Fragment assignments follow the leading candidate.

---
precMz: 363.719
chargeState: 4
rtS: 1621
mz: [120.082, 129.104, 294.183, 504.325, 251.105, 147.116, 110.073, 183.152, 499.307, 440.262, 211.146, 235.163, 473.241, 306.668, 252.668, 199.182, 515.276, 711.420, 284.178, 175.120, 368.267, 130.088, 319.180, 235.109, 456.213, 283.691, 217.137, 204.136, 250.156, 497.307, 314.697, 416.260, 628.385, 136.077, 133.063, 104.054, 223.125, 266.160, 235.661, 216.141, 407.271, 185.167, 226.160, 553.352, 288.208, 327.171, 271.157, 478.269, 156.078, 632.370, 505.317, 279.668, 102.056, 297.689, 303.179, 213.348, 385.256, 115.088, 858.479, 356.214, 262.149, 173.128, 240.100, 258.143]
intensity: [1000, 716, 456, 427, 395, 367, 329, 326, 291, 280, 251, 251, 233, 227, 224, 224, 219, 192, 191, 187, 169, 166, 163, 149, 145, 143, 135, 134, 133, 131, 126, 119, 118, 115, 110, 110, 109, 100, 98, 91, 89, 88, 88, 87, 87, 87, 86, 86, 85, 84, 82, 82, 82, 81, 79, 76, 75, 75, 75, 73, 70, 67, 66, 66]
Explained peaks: {"440.262": "y4", "553.352": "y5 +L", "711.420": "y7 +GT", "356.214": "y7++", "858.479": "y8 +F", "478.269": "y9++ +P", "319.180": "y9+++", "497.307": "b5", "297.689": "b6++ +P", "129.104": "y1-H2O", "130.088": "y1-NH3", "266.160": "y2-H2O", "110.073": "imm(H)", "120.082": "imm(F)"}
Proposed peptide: TGKPLPFGTLGVHK (confidence 0.90)
Monoisotopic mass: 1450.8296 Da
Explained intensity: 31%
Bond coverage: 5 of 13
Source protein: DNA ligase 3 (LIG3, P49916)
Residues: 568-581
Organism: Homo sapiens
Precursor neutral mass: 1450.847 Da

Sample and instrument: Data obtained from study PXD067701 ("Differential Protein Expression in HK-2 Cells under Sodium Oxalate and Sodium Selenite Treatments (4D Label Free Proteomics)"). The sample under study is from Homo sapiens. Sample details: strain: HK-2; material: cells. Proteins were digested with trypsin. Run on Q Exactive, fragmented with HCD.